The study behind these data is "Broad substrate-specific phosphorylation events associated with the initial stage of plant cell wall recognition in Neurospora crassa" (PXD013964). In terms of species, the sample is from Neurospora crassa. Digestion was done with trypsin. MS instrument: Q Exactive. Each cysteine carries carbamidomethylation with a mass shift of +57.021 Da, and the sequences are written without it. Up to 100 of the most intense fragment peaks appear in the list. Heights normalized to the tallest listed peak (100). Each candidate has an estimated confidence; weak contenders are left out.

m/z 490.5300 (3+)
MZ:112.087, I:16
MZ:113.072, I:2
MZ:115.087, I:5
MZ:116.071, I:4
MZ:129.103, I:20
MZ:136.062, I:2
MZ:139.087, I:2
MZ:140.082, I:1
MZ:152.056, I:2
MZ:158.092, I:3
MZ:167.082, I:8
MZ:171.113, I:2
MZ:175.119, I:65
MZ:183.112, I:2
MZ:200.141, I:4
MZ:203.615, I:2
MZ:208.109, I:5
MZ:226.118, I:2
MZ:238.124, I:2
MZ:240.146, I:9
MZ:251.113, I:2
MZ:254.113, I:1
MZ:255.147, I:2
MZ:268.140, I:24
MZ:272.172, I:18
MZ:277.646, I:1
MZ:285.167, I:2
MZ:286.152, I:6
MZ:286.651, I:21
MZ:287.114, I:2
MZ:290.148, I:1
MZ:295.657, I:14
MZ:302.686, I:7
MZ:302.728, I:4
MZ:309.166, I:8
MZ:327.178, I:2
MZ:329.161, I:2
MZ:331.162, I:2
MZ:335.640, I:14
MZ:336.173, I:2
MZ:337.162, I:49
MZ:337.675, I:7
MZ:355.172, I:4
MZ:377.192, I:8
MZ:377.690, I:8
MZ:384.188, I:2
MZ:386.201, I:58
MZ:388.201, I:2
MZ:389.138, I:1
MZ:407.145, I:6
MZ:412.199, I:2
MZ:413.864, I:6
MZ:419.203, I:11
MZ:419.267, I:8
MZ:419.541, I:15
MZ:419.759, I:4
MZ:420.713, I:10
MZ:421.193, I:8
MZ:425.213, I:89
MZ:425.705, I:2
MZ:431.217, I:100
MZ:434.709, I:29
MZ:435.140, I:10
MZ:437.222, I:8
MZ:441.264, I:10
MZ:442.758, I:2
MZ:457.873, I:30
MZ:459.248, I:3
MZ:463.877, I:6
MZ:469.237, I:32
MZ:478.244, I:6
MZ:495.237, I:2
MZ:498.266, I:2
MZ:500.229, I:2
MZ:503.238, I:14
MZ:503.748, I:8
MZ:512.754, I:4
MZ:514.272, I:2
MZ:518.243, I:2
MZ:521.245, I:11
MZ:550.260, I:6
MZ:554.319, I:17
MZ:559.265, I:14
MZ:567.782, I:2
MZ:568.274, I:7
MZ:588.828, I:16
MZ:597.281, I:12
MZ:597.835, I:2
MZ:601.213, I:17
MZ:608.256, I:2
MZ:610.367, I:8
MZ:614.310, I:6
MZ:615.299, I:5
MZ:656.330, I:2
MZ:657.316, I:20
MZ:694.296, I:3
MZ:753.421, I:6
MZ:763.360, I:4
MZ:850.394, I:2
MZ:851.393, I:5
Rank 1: [Gln->pyro-Glu]-QRS[Phospho]PS[Phospho]PPRMDR
Chance of being right: 0.99
Modified residues: cyclisation to pyroglutamate on the N-terminus, phosphorylation on S3 and phosphorylation on S5
Calculated monoisotopic mass: 1468.5684 Da
Mass error: -0.1 ppm
Bonds covered: 7 of 10
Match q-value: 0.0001
Protein match: DUF8035 domain-containing protein (NCU00627, Q7SI25)
Organism: Neurospora crassa
Stretches of unproven order: Q1-R2, P4-S5, P7-R8
Marked peaks:
ion	m/z
imm R-NH3	112.087
y1-NH3	158.092
y1	175.119
a2	240.146
b2-NH3	251.113
b2	268.140
y2	290.148
y5-NH3++	329.161
b3-H3PO4	337.162
y5++	337.675
y6-H2O++	377.192
y6-NH3++	377.690
y6++	386.201
a3	407.145
y7-H3PO4++	420.713
y3	421.193
b3	435.140
prec-H3PO4+++	457.873
y8-H3PO4++	469.237
internal-PRMD	500.229
internal-PPRMD	597.281
b5-H3PO4	601.213
y5-H2O	656.330
y5-NH3	657.316